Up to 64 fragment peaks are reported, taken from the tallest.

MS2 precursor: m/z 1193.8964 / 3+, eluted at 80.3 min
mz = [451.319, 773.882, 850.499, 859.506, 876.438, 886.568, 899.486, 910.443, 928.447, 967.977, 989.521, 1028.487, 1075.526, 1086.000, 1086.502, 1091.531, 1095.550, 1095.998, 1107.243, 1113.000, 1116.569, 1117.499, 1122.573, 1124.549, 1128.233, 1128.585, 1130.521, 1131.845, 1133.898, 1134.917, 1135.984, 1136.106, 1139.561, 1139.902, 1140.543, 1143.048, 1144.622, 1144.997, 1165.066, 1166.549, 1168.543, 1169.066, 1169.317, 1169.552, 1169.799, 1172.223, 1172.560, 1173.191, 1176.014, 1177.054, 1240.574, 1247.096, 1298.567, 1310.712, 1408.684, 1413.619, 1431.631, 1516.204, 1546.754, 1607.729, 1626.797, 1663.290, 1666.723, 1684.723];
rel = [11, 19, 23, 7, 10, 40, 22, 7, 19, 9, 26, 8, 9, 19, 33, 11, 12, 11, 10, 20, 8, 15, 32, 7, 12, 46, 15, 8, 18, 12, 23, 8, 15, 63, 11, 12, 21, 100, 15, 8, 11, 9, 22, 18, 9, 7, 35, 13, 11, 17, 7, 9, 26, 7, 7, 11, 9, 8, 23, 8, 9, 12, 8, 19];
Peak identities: 451.319 [y1], 850.499 [y14-H3PO4 2+], 886.568 [y6], 899.486 [y14 2+], 910.443 [b5], 1169.066 [y19 2+], 1172.560 [p-CH4SO 3+], 1298.567 [b21-H3PO4 2+], 1413.619 [b10-H2O], 1431.631 [b10], 1516.204 [b26-H3PO4 2+], 1684.723 [b13-H3PO4]
Rank 1: [+304.2071]-EAFEEM[+15.9949]EGTSPSS[+79.9663]PPHSVARS[+79.9663]PPGLAK[+304.2071], weak, 50%
Observed mass: 3578.667 Da

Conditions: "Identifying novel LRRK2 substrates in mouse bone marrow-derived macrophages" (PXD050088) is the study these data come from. Sample origin: Mus musculus. The sample: material: bone marrow-derived macrophages. The protease used was trypsin. MS/MS on Orbitrap Eclipse, fragmentation by CID.